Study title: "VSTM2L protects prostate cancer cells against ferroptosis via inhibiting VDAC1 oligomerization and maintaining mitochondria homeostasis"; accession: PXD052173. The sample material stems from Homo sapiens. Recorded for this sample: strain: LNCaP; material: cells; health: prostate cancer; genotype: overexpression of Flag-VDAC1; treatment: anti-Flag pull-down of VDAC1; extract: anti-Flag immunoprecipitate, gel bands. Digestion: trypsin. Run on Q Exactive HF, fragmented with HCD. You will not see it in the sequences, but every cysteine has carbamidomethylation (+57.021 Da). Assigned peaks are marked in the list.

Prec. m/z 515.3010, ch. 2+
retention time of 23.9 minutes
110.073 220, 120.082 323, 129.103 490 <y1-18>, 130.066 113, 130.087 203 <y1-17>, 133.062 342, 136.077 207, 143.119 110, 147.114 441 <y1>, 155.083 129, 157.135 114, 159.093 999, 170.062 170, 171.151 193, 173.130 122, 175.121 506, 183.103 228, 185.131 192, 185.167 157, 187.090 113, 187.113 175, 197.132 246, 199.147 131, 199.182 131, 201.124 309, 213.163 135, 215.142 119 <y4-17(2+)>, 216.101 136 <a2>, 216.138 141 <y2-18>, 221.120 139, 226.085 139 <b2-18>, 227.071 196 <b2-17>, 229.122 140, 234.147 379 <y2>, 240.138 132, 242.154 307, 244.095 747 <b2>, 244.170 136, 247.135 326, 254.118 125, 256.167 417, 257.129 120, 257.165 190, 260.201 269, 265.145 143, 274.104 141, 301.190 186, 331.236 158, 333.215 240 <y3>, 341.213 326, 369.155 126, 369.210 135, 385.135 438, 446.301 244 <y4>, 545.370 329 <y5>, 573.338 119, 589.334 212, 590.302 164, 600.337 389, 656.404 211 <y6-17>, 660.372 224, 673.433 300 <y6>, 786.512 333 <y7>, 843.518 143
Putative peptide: DQLQVLVSK (prob. 99%)
Modifications: none; Elemental formula: C45H80N12O15; Calculated monoisotopic mass: 1028.5866 Da; Matched intensity: 31%; Protein match: Angiopoietin-2 (ANGPT2, O15123); Stretches of unproven order: D1-Q2